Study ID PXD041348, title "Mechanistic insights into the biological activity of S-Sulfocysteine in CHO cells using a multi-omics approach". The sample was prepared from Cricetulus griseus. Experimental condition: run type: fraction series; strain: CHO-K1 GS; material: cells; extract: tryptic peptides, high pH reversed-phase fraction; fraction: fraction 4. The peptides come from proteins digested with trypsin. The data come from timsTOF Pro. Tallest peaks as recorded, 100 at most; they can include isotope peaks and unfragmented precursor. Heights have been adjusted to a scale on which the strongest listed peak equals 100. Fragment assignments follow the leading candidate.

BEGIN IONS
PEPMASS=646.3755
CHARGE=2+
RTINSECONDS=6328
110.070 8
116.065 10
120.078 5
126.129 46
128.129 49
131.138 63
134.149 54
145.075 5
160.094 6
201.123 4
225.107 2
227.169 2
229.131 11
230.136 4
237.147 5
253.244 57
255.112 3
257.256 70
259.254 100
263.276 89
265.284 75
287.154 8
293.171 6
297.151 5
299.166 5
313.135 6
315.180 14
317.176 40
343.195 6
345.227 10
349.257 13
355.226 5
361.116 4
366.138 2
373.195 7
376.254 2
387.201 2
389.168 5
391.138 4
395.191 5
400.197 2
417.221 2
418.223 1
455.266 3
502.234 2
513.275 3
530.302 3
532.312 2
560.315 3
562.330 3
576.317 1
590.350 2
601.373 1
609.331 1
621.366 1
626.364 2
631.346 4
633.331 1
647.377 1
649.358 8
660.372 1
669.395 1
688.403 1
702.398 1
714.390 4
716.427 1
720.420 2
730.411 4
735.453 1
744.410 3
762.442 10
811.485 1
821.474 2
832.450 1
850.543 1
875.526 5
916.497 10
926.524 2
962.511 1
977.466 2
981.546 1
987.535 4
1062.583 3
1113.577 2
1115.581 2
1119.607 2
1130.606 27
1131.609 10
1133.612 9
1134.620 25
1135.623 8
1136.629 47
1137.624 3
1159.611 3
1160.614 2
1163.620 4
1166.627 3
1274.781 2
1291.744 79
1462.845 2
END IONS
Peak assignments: 417.221: y3 +QNR; 530.302: y4 +L; 730.411: y6 +SL; 916.497: y7 +W; 376.254: b1 +(+304.21)-A; 562.330: b2 +W; 649.358: b3 +S; 762.442: b4 +L; 875.526: b5 +L; 400.197: y3-NH3; 513.275: y4-NH3; 626.364: y5-NH3; 631.346: b3-H2O; 621.366: a3; 1291.744: precursor; 126.129: tag reporter; 128.129: tag reporter; 131.138: tag reporter; 134.149: tag reporter
Putative IDs:
1) (+304.21)-AWSLLQNR (prob. 90%)
Modifications: a TMTpro tag on the N-terminus
Bond coverage: 5 of 7
Protein's organism: Cricetulus griseus